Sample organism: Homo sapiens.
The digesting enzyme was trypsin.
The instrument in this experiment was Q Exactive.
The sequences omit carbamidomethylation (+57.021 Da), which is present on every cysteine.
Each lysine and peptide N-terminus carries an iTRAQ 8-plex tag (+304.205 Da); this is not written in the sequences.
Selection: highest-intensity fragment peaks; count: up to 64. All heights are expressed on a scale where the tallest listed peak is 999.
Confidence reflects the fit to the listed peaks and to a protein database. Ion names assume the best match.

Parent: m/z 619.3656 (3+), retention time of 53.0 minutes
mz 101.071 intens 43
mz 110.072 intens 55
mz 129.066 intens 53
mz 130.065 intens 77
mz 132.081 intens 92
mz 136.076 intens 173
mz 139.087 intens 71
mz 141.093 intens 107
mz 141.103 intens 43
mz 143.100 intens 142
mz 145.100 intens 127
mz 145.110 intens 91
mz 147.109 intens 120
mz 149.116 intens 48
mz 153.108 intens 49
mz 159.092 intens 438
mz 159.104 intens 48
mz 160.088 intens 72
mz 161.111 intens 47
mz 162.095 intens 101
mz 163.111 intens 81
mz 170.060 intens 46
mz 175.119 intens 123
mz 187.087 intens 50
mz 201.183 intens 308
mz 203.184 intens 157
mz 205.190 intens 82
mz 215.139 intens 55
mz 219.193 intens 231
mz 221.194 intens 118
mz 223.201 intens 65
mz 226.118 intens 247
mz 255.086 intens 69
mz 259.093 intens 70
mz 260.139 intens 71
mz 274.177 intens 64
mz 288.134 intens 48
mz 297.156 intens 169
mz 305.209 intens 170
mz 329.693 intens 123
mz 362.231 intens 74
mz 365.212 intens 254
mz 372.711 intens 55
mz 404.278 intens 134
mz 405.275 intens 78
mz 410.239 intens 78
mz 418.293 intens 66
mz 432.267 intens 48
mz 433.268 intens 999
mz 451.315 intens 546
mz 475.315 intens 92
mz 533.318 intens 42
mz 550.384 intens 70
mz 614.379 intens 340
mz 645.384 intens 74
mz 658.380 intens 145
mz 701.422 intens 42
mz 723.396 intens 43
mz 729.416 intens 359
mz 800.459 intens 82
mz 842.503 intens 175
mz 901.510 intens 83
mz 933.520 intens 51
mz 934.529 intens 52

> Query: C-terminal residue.
K, that is, lysine.

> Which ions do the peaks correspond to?
451.315 -> y1, 614.379 -> y2, 800.459 -> y3, 901.510 -> y4, 433.268 -> b1, 658.380 -> b3, 729.416 -> b4, 842.503 -> b5, 405.275 -> a1, 701.422 -> a4, 215.139 -> internal IT, 226.118 -> internal PQ, 260.139 -> internal TW-CO, 288.134 -> internal TW, 297.156 -> internal PQA, 410.239 -> internal PQAI, 101.071 -> imm Q, 136.076 -> imm Y, 159.092 -> imm W, 305.209 -> intact tag

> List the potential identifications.
QPQAIITWYK
Certainty: 99%

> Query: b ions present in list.
b1, b3, b4 and b5.

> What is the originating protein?
Basement membrane-specific heparan sulfate proteoglycan core protein (HSPG2, P98160), residues 2656 to 2665.